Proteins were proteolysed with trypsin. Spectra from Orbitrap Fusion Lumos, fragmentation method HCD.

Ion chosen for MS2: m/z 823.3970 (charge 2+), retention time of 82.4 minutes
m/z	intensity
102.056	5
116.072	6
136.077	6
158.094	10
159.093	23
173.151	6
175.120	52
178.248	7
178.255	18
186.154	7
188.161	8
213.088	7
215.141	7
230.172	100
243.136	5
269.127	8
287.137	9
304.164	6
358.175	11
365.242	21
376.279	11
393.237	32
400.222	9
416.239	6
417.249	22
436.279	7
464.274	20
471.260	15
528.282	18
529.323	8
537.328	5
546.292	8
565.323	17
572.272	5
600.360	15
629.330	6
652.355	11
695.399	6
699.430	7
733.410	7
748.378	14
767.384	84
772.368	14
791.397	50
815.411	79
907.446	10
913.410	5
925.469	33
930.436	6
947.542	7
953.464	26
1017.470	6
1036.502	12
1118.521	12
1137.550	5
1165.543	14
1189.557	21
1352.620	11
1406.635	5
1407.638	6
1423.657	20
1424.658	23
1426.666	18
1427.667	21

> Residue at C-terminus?
Arginine, R.

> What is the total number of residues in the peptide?
Peptide length = 11 residues.

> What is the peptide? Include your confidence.
[TMT6plex]-YATSDWM[Oxidation]ELER (prob. 0.99)

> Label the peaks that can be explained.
[(175.120, "y1"), (304.164, "y2"), (417.249, "y3"), (546.292, "y4"), (393.237, "b1"), (464.274, "b2"), (565.323, "b3"), (652.355, "b4"), (767.384, "b5"), (953.464, "b6"), (158.094, "y1-NH3"), (287.137, "y2-NH3"), (400.222, "y3-NH3"), (528.282, "y4-H2O"), (629.330, "y5-CH4SO"), (815.411, "y6-CH4SO"), (930.436, "y7-CH4SO"), (1017.470, "y8-CH4SO"), (1118.521, "y9-CH4SO"), (1189.557, "y10-CH4SO"), (1036.502, "b7-CH4SO"), (1165.543, "b8-CH4SO"), (365.242, "a1"), (436.279, "a2"), (537.328, "a3"), (925.469, "a6"), (791.397, "p-CH4SO++"), (102.056, "Imm-E"), (136.077, "Imm-Y"), (159.093, "Imm-W"), (230.172, "intact tag")]

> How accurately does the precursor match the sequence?
With a calculated m/z of 823.3901, the error comes to +8.4 ppm.